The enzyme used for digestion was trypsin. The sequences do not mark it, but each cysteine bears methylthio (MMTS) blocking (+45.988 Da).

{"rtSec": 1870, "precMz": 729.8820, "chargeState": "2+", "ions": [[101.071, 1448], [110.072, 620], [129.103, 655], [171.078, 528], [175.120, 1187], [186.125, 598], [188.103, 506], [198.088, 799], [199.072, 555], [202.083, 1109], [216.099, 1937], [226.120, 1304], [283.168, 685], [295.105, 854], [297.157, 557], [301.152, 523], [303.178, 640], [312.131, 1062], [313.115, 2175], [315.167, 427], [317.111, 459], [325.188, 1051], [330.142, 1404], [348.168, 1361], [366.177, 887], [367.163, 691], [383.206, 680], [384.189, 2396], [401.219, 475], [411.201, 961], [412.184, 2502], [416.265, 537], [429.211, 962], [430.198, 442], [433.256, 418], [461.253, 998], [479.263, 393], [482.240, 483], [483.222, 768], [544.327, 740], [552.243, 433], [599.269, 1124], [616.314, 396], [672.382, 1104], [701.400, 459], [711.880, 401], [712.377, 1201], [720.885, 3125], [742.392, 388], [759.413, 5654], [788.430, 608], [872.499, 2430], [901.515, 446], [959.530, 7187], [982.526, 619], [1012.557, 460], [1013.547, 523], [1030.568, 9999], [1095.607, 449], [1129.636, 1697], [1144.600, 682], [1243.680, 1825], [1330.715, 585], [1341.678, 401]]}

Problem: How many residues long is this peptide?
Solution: Residues: 13.

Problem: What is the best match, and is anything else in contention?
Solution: QSNVASISQQLQR
Confidence in the match: high

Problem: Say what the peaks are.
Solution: a1 (101.071) | y1 (175.120) | a2 (188.103) | b2-18 (198.088) | b2-17 (199.072) | int SN (202.083) | b2 (216.099) | int SNV (301.152) | y2 (303.178) | b3-18 (312.131) | b3-17 (313.115) | b3 (330.142) | b4-18 (411.201) | b4-17 (412.184) | y3 (416.265) | b4 (429.211) | b5-18 (482.240) | b5-17 (483.222) | y4 (544.327) | y5 (672.382) | parent-18^2+ (720.885) | y6-17 (742.392) | y6 (759.413) | y7 (872.499) | y8 (959.530) | y9-18 (1012.557) | y9-17 (1013.547) | y9 (1030.568) | y10 (1129.636) | y11 (1243.680) | y12 (1330.715)

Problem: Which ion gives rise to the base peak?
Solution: m/z 1030.568 is due to y9, that is, the last 9 residues (ASISQQLQR), charge 1+.